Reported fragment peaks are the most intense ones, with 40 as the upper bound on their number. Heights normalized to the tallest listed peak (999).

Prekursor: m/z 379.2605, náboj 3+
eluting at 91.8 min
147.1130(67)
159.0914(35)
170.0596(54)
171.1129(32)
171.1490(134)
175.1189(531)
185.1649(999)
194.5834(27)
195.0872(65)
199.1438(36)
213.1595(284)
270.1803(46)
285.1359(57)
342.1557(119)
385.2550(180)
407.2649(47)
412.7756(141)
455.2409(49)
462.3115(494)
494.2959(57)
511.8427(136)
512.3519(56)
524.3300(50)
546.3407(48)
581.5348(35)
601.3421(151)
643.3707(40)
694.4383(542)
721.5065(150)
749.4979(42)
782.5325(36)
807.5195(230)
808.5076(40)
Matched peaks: y1 +R (175.1189), y3 +PI (385.2550), y7^2 (412.7756), y8^2 +V (462.3115), y9^2 +V (511.8427), b2 +LV (213.1595), y4-NH3 (524.3300), y6-NH3 (694.4383), y7-NH3 (807.5195), a2 (185.1649), int LG (171.1129), int VV-CO (171.1490), int VV (199.1438), int VLG (270.1803)
Top candidate: LVVLGIRPIR - high
Mods: none; Molecular formula: C53H98N16O11; Mass error: -0.4 ppm; Source protein: Regulator of nonsense transcripts 1 (UPF1, Q92900); Neutral mass: 1134.760 Da; Stretches of unproven order: L4-R7, P8-I9

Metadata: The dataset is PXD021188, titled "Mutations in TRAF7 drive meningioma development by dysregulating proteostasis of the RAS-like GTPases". The sample material stems from Homo sapiens. Sample details: material: primary meningeal cells; extract: tryptic digest, total proteome. Protein digestion was performed with trypsin. The measurements were made on Q Exactive HF.